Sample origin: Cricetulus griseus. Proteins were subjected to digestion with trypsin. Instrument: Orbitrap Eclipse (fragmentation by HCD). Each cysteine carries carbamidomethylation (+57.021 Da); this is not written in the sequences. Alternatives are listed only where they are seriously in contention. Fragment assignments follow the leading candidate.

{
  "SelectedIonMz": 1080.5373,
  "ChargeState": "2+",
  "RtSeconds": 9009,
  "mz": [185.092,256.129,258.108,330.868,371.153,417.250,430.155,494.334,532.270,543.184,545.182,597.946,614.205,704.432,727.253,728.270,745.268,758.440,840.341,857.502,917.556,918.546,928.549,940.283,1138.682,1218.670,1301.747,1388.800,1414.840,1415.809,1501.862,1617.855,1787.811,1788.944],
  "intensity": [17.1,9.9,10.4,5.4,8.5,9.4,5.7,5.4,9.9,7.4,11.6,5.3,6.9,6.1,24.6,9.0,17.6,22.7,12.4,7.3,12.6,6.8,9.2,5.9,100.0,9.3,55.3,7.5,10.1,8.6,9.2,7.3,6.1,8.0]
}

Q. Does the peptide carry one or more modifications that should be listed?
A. No, nothing to report.

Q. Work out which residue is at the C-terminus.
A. The residue is arginine (R).

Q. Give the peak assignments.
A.
  417.25 y_3
  532.27 y_4
  758.44 y_6
  857.50 y_7
  928.55 y_8
  1138.68 y_10
  1301.75 y_11
  1414.84 y_12
  1501.86 y_13
  1788.94 y_16
  494.33 internal-PIAVL

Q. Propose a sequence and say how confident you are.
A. AAGGDGDDSLYPIAVLIDELR - confident, 99%

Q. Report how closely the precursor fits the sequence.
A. Theoretical m/z = 1080.5446, thus error = -6.7 ppm.

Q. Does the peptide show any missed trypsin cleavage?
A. Missed sites: 0.